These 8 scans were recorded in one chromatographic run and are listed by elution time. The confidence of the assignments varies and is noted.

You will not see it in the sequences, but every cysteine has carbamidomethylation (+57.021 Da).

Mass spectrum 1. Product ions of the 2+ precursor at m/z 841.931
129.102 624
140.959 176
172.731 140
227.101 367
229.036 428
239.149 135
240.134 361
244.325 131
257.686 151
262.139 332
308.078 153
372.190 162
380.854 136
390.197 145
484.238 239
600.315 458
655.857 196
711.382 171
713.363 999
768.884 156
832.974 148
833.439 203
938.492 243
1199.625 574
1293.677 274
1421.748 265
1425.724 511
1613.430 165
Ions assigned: 713.363 = y12++ | 1199.625 = y10 | 1425.724 = y12 | 600.315 = y10++ | 227.101 = internal-EP | 240.134 = b2-H2O | 262.139 = y2 | 1293.677 = b11 | 1421.748 = b12 | 484.238 = b4 | 372.190 = y3-H2O | 768.884 = y13-H2O++ | 390.197 = y3
Suggested sequence: KEPEPKDEVLQQKD [90%]

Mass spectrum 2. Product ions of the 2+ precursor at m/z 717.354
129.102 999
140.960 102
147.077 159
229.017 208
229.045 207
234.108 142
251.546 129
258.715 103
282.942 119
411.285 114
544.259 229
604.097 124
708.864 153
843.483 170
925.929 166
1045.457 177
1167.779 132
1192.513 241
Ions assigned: 1192.513 = y11 | 544.259 = b10++ | 1045.457 = y10 | 147.077 = y1 | 234.108 = y2
Suggested sequence: KIFSGSSHQDLSQ [90%]

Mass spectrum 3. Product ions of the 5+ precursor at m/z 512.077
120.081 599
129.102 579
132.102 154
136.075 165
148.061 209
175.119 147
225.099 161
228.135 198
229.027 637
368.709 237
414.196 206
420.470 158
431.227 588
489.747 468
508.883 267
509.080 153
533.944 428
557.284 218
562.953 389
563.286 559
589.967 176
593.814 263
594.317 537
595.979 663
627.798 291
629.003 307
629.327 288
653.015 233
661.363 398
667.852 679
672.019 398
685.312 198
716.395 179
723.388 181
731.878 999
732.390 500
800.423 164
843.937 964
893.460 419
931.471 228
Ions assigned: 731.878 = y12++ | 843.937 = y14++ | 667.852 = y11++ | 595.979 = y15+++ | 431.227 = b4 | 563.286 = y4-NH3 | 533.944 = y13+++ | 893.460 = y15++ | 562.953 = y14+++ | 629.003 = y16+++ | 368.709 = y5++ | 931.471 = y7-NH3 | 414.196 = b4-NH3 | 228.135 = internal-GAV | 136.075 = Imm-Y | 800.423 = y13++ | 225.099 = internal-SH | 175.119 = y1
Suggested sequence: KSSQIGAVVSHQSSVIPDREYLR [90%]

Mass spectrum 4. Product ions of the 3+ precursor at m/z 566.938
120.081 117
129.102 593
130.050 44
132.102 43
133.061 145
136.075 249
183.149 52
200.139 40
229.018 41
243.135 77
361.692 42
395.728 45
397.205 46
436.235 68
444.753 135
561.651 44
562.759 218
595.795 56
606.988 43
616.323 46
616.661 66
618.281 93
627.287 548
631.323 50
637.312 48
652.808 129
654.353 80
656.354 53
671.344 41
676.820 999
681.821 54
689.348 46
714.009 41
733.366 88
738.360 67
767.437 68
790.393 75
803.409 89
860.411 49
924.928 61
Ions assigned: 136.075 = Imm-Y | 133.061 = y1 | 652.808 = b10++ | 120.081 = Imm-F | 595.795 = b9++ | 631.323 = b5
Suggested sequence: KLDHHPEWFNVYN [90%]

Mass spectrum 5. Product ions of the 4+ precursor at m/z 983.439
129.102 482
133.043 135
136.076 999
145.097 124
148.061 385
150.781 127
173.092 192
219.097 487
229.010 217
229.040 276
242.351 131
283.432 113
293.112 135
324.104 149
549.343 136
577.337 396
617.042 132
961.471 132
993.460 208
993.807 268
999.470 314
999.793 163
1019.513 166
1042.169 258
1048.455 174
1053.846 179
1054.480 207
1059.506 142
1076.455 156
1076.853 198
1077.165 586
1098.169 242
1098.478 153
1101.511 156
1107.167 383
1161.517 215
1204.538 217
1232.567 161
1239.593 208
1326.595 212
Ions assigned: 136.076 = Imm-Y | 219.097 = y2 | 577.337 = b5 | 148.061 = y1 | 1107.167 = b29+++ | 999.470 = b27+++ | 1204.538 = b31+++ | 1161.517 = b30+++ | 1239.593 = b11 | 1054.480 = y18-NH3++ | 173.092 = internal-TA | 1053.846 = b28+++ | 1019.513 = b9 | 324.104 = internal-YC | 1059.506 = b10-NH3 | 549.343 = a5 | 133.043 = Imm-C(cam) | 293.112 = internal-YE | 145.097 = internal-TA-CO
Suggested sequence: KITSFPESEGYSYETSTKTTRTPDTSTYCYETAE [90%]

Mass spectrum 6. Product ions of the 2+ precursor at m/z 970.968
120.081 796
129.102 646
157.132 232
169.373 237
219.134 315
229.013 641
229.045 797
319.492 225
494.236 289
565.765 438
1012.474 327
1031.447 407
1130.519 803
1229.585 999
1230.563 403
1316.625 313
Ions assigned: 1229.585 = b11 | 1130.519 = b10 | 120.081 = Imm-F | 565.765 = b10++ | 1031.447 = b9 | 219.134 = y2 | 1316.625 = b12
Suggested sequence: KLCSESPDNVVSTTGFSI [90%]

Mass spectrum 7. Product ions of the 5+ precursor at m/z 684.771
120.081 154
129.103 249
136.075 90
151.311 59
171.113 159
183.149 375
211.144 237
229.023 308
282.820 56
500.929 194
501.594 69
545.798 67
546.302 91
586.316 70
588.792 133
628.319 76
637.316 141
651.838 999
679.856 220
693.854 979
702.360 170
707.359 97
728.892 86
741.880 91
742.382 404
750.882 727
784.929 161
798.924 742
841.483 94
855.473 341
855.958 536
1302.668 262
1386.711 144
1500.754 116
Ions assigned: 651.838 = y11++ | 693.854 = b12++ | 798.924 = b14++ | 750.882 = y13++ | 855.958 = y15++ | 742.382 = b13++ | 183.149 = internal-PI-CO | 855.473 = b15++ | 1302.668 = y11 | 211.144 = internal-PI | 500.929 = y13+++ | 702.360 = y12++ | 1386.711 = b12 | 637.316 = b11++ | 588.792 = b10++ | 1500.754 = y13 | 741.880 = y13-H2O++ | 586.316 = b5 | 545.798 = y9++
Suggested sequence: KLTQDSRMESPIPILPLPTPDAETEKLIRM [90%]

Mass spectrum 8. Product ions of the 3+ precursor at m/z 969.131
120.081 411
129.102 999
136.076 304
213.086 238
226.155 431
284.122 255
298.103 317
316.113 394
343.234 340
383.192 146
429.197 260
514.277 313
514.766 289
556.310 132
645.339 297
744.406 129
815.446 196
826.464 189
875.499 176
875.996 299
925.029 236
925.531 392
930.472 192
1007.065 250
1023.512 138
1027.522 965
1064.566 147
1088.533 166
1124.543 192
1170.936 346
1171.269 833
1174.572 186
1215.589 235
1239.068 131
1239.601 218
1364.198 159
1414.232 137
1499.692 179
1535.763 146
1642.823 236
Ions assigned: 120.081 = Imm-F | 316.113 = b3 | 298.103 = b3-H2O | 136.076 = Imm-Y | 429.197 = b4 | 1174.572 = y21++ | 1088.533 = y19++ | 1239.068 = y22++
Suggested sequence: [Acetyl]-GSELETAMETLINVFHAHSGKEGDKY [60%]

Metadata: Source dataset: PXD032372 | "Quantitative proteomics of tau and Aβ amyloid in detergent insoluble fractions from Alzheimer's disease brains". The sample under study is from Homo sapiens. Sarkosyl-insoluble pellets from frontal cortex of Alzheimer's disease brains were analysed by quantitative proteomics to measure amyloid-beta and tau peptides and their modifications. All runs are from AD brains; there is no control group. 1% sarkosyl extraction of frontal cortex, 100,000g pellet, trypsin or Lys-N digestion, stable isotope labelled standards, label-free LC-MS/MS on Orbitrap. The protein sample was treated with Lys-N for digestion. MS2 spectra: HCD, acquired on Orbitrap Eclipse.